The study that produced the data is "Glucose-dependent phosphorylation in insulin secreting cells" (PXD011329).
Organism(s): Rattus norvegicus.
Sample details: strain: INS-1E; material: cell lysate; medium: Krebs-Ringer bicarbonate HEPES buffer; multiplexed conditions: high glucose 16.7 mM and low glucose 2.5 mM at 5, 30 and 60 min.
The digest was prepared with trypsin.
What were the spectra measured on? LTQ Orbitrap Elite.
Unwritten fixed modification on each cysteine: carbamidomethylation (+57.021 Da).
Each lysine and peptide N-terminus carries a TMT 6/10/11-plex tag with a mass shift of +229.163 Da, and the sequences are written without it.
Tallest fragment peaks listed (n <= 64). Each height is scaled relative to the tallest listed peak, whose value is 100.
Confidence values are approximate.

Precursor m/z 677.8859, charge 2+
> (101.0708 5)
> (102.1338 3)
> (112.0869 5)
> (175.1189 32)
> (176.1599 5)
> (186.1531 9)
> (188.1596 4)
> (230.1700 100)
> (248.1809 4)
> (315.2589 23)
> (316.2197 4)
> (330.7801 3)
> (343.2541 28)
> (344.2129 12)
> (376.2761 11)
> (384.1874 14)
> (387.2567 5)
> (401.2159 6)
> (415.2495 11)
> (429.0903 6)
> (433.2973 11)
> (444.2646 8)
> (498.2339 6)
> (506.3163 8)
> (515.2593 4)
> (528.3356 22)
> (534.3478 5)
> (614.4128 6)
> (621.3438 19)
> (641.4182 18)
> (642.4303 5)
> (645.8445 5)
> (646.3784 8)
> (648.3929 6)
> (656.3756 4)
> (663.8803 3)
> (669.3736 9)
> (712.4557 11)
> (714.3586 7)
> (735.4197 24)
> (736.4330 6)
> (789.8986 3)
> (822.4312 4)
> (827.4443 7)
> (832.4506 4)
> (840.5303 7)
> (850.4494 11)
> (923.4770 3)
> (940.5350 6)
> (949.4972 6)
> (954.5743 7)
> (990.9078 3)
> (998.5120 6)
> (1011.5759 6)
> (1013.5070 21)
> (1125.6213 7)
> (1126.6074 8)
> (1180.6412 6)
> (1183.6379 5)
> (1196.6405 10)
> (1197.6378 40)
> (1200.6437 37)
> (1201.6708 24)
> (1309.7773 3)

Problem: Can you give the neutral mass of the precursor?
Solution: The calculation (m/z − 1.00728) × 2 returns 1353.757 Da.

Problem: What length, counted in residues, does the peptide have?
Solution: Its length is 10 residues.

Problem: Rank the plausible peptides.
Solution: {"NALLAQNPER": "almost certain, 99%"}

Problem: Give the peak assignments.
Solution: imm(Q) 101.0708, imm(R-NH3) 112.0869, y(1)+ 175.1189, tag ion 230.1700, a(1)+ 316.2197, b(1)+ 344.2129, y(3)-NH3+ 384.1874, a(2)+ 387.2567, y(3)+ 401.2159, b(2)+ 415.2495, y(4)-NH3+ 498.2339, y(4)+ 515.2593, b(3)+ 528.3356, b(4)+ 641.4182, precursor-NH3++ 669.3736, b(5)+ 712.4557, y(6)+ 714.3586, y(7)+ 827.4443, b(6)+ 840.5303, y(8)-NH3+ 923.4770, y(8)+ 940.5350, b(7)+ 954.5743, y(9)+ 1011.5759, b(9)+ 1180.6412

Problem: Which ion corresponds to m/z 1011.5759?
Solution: At m/z 1011.5759: y(9)+, corresponding to the last 9 residues (ALLAQNPER), charge 1+.